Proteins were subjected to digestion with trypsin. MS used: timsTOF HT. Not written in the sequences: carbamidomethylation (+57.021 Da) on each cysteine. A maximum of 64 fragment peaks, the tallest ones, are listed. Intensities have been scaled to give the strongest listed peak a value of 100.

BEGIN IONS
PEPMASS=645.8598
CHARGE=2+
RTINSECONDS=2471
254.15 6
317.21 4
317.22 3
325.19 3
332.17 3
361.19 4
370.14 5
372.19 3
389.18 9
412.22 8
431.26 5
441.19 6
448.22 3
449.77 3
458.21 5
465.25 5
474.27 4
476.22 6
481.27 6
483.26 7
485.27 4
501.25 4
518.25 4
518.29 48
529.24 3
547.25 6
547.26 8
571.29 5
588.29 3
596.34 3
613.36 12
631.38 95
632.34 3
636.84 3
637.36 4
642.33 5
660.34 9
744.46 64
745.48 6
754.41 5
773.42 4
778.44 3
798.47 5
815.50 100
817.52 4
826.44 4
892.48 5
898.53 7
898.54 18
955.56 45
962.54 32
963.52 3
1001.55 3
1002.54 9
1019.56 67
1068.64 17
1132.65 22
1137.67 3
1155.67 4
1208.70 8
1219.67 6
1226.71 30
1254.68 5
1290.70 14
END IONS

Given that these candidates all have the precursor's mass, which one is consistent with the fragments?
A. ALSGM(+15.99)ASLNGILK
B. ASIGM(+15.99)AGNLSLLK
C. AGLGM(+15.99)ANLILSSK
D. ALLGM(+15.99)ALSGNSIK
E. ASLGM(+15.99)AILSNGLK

E fits best.

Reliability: confident, 99%
Assigned peaks:
mz,ion
815.50,y8+
631.38,y6+
1019.56,y10+
744.46,y7+
518.29,y5+
955.56,y10-CH4SO+
962.54,y9+
1132.65,y11+
898.54,y9-CH4SO+
1068.64,y11-CH4SO+
1290.70,precursor+
389.18,LGM(+15.99)A internal
660.34,b7+
1002.54,y10-NH3+
412.22,b5-CH4SO+
547.26,b6+
483.26,b6-CH4SO+
254.15,b3-H2O+
476.22,b5+
1219.67,y12+
798.47,y8-NH3+
458.21,b5-H2O+
642.33,b7-H2O+
431.26,y4+
1155.67,y12-CH4SO+
773.42,b8+
632.34,a7+
372.19,LSNG internal
1001.55,y10-H2O+
317.22,y3+